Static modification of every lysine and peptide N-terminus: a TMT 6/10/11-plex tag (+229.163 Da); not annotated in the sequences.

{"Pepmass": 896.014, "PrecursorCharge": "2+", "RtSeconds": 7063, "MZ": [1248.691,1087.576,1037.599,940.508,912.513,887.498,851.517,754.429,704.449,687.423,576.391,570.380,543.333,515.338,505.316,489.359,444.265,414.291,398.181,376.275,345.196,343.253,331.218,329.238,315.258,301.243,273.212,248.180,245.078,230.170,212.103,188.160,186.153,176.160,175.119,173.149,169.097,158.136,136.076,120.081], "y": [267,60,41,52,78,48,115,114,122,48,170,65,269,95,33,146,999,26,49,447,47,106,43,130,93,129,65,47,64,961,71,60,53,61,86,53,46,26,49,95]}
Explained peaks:
mz,ion
376.275,y1+ +K
489.359,y2+ +I
576.391,y3+ +S
704.449,y4+ +Q
851.517,y5+ +F
1037.599,y6+ +W
1248.691,y8+ +PN
329.238,b1+ +V
444.265,b2+ +D
543.333,b3+ +V
754.429,b5+ +PN
940.508,b6+ +W
1087.576,b7+ +F
687.423,y4-NH3+
301.243,a1+
515.338,a3+
912.513,a6+
887.498,precursor-NH3++
212.103,int. PN
398.181,int. PNW
120.081,immonium F
230.170,tag ion
Suggested sequence: VDVPNWFQSIK
Estimated confidence: firm
Other candidates: none
Chemical formula: C79[13C]8H133N17[15N]2O21
Theoretical neutral mass: 1790.0133 Da
Explained intensity: 81%
Backbone bonds with an ion: 9 of 10
Protein's organism: Drosophila melanogaster
Order taken from the database: P4-N5

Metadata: Source organism: Drosophila melanogaster. The sample: run type: fraction series; strain: w1118; material: thorax (skeletal muscle), male; mixed conditions: age 1 week and 8 weeks; fraction: 10. The digestion used trypsin. These are HCD spectra acquired on Orbitrap Fusion.